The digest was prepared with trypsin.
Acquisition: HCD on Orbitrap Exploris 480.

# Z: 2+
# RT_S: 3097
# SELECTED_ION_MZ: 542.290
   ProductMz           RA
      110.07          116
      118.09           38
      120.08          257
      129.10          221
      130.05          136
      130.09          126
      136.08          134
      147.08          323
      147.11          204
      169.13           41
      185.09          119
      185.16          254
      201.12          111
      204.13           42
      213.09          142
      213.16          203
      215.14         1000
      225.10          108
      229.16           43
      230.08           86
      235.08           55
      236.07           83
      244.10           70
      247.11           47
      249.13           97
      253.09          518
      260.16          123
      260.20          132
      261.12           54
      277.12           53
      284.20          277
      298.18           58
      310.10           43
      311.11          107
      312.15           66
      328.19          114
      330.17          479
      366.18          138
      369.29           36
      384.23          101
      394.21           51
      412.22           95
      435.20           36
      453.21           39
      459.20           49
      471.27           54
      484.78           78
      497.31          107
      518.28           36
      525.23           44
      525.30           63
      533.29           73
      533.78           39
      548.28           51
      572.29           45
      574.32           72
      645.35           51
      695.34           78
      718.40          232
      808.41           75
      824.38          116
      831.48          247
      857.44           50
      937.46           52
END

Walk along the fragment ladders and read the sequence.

Precursor m/z = 542.290, charge = 2+, neutral mass = 1082.565 Da.

We read the y series from the C-terminus, starting from water plus a proton (19.018):
y1 147.11: +128.09 = K
y2 260.20: +113.09 = L/I
y4 518.28: +258.08 = a mass that would fit E + E
y6 718.40: +200.12 = perhaps L/I + S, or T + V (order unknown)
y7 831.48: +113.08 = L/I
Gap between the last y ion and the whole peptide (MH+): 252.09 = perhaps D + H (order unknown)

b series, read from the N-terminus, beginning at a proton (1.007):
b2 253.09: +252.08 = perhaps D + H (order unknown)
b3 366.18: +113.09 = L/I
b4 453.21: +87.03 = S
b6 695.34: +242.13 = perhaps E + L/I, or K + N (order unknown)
b7 824.38: +129.04 = E
b8 937.46: +113.08 = L/I
(MH+ - H2O) less the final b ion: 128.10 = K

Joining the ladders at b 453.21 and y 518.28: 113.09 = L/I
Joining the ladders at b 695.34 and y 518.28: 129.04 = E

From these steps alone: <gap 252.08>LSLEELK. L is written for L/I.

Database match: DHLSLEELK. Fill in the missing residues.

- DH: calculated 252.086, observed 252.08
The whole peptide comes to 1082.561 Da, against 1082.565 measured.

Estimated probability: 99%
Identified fragments: 110.07: Imm-H; 129.10: y1-H2O; 130.09: y1-NH3; 147.11: y1; 225.10: a2; 235.08: b2-H2O; 253.09: b2; 260.20: y2; 312.15: internal SLE-H2O; 330.17: internal SLE; 366.18: b3; 435.20: b4-H2O; 453.21: b4; 484.78: y8²⁺; 518.28: y4; 533.29: prec-H2O²⁺; 533.78: prec-NH3²⁺; 548.28: b5-H2O; 695.34: b6; 718.40: y6; 824.38: b7; 831.48: y7; 937.46: b8